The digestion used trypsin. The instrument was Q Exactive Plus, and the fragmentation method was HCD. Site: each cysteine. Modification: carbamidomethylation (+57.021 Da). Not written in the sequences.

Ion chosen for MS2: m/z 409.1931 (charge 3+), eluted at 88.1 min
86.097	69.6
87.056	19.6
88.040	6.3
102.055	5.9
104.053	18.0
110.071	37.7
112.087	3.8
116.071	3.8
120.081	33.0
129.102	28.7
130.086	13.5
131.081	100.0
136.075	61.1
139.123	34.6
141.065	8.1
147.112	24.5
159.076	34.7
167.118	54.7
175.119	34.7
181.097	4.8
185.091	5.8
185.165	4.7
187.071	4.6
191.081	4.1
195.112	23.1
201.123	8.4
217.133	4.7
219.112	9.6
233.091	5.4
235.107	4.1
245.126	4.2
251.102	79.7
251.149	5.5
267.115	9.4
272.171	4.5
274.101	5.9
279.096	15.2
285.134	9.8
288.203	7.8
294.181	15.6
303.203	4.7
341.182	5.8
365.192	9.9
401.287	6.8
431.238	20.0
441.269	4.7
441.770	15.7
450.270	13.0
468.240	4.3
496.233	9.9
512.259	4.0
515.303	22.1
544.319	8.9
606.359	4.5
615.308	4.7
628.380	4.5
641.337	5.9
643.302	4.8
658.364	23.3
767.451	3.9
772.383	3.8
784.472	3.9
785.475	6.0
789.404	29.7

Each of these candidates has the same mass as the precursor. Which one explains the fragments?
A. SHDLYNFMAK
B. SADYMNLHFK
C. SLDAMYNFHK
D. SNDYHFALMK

Answer: B

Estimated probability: 99%
Assigned peaks: 147.112: y(1), 294.181: y(2), 431.238: y(3), 544.319: y(4), 658.364: y(5), 789.404: y(6), 159.076: b(2), 274.101: b(3), 129.102: y(1)-H2O, 130.086: y(1)-NH3, 641.337: y(5)-NH3, 772.383: y(6)-NH3, 141.065: b(2)-H2O, 131.081: a(2), 187.071: int. AD, 251.102: int. DY-CO, 251.149: int. LH, 279.096: int. DY, 285.134: int. HF, 365.192: int. NLH, 496.233: int. MNLH, 512.259: int. NLHF, 86.097: Imm-L/I, 87.056: Imm-N, 88.040: Imm-D, 104.053: Imm-M, 110.071: Imm-H, 120.081: Imm-F, 136.075: Imm-Y